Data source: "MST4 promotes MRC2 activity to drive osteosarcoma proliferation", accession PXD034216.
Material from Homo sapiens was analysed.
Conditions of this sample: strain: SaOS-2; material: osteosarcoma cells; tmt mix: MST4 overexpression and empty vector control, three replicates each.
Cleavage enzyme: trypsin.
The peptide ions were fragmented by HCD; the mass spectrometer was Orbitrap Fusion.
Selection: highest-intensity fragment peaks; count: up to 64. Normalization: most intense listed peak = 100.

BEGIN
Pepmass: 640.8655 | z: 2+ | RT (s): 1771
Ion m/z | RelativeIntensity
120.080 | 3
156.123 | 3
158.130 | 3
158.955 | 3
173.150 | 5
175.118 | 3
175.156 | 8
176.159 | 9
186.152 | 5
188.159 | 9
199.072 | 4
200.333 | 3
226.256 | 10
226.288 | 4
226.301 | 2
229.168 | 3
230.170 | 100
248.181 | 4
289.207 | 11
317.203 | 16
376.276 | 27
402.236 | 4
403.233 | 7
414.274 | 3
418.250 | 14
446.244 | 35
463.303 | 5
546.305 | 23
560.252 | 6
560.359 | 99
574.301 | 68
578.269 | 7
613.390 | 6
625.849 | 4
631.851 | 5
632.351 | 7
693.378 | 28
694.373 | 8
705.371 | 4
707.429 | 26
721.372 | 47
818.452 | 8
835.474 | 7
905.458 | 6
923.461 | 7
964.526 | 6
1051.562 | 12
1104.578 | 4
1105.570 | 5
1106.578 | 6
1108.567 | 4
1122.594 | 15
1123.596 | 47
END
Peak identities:
376.276 → y1
463.303 → y2
560.359 → y3
707.429 → y4
835.474 → y5
418.250 → y5(2+)
964.526 → y6
317.203 → b1
446.244 → b2
574.301 → b3
721.372 → b4
905.458 → b6
818.452 → y5-NH3
289.207 → a1
546.305 → a3
693.378 → a4
631.851 → precursor-H2O(2+)
632.351 → precursor-NH3(2+)
120.080 → immonium F
230.170 → cleaved tag
Ranking:
1) (tmt)-SEQFPSK(tmt), high
Mods: a TMT 6/10/11-plex tag on the N-terminus and a TMT 6/10/11-plex tag on K7
Chemical formula: C52[13C]8H95N11[15N]2O17
Monoisotopic mass: 1279.7178 Da
Precursor error: -1.1 ppm
Explained intensity: 70%
Cleavages seen: 6 of 6
Organism: Homo sapiens
Residues the ladder does not order: none